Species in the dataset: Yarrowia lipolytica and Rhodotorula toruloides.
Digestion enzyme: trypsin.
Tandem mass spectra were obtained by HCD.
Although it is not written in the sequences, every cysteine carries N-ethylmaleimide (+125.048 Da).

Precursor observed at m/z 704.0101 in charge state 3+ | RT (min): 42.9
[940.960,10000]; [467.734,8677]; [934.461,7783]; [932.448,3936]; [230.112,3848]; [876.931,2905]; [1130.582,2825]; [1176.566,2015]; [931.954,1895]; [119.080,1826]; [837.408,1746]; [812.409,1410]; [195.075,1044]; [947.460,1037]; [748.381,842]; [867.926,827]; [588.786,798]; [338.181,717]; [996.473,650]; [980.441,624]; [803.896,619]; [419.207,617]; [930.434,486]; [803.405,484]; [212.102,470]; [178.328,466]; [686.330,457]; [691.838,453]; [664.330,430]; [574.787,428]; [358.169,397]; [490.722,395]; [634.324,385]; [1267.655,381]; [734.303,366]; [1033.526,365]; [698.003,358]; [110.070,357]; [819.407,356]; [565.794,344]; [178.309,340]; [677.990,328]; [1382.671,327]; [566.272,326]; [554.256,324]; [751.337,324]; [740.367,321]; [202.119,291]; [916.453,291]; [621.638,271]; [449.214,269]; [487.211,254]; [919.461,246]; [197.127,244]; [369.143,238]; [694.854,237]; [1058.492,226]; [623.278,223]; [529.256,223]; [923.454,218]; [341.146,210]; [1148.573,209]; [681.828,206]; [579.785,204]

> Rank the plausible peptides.
TQQEQIDHPVPPSVSEYR - 0.99

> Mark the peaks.
110.070 = imm. H, 197.127 = internal-PV, 202.119 = a(2), 212.102 = b(2)-H2O, 230.112 = b(2), 338.181 = y(2), 341.146 = b(3)-NH3, 358.169 = b(3), 419.207 = y(7)^2+, 449.214 = y(3)-H2O, 467.734 = y(8)^2+, 487.211 = b(4), 490.722 = b(8)^2+, 554.256 = y(4), 565.794 = y(10)^2+, 579.785 = b(10)-H2O^2+, 588.786 = b(10)^2+, 634.324 = y(11)^2+, 691.838 = y(12)^2+, 698.003 = precursor-H2O^3+, 748.381 = y(13)^2+, 803.405 = y(14)-H2O^2+, 803.896 = y(14)-NH3^2+, 812.409 = y(14)^2+, 837.408 = y(7), 867.926 = y(15)-H2O^2+, 876.931 = y(15)^2+, 916.453 = y(8)-H2O, 931.954 = y(16)-H2O^2+, 932.448 = y(16)-NH3^2+, 934.461 = y(8), 940.960 = y(16)^2+, 980.441 = b(8), 996.473 = y(17)-NH3^2+, 1033.526 = y(9), 1130.582 = y(10), 1148.573 = a(10), 1176.566 = b(10), 1382.671 = y(12)